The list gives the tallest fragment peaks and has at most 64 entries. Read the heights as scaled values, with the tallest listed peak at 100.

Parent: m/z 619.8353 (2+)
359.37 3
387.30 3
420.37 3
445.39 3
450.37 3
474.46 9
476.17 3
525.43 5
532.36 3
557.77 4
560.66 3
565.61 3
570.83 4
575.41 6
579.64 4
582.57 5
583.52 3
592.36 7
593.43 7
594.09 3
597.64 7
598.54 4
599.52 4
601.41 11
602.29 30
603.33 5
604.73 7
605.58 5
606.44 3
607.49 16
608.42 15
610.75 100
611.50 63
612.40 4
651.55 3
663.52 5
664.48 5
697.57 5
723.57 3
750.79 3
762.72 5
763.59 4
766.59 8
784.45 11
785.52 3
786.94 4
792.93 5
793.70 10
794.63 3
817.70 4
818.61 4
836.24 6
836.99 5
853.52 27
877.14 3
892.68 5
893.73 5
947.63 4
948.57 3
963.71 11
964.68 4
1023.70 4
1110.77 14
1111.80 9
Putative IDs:
  KFAVETIESSK (confidence 0.99)
Modified residues: none
Chemical formula: C55H91N13O19
Matched intensity: 30%
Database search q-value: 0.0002
Protein: Protein disulfide-isomerase (SELMODRAFT_142613, D8R0G0)
Location: 329-339
Organism: Selaginella moellendorffii
Measured neutral mass: 1237.656 Da
Order not shown by the fragments: T6-I7, E8-K11
Peak assignments:
precursor-18^2+	610.75
y10	1110.77
y9	963.71
y7	793.70
y10 iso1	1111.80
b5	575.41
y8	892.68
y9 iso1	964.68
y7 iso1	794.63
y4	450.37

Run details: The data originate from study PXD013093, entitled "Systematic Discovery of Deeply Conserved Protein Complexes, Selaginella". The material is from Selaginella moellendorffii. Recorded for this sample: run type: fraction series; material: green tissue; extract: native protein extract, size exclusion chromatography; fraction: SEC fraction 20. Digestion: trypsin. Tandem mass spectra were obtained on Orbitrap Fusion Lumos. Low-resolution MS/MS; allow 0.5 m/z on fragment masses.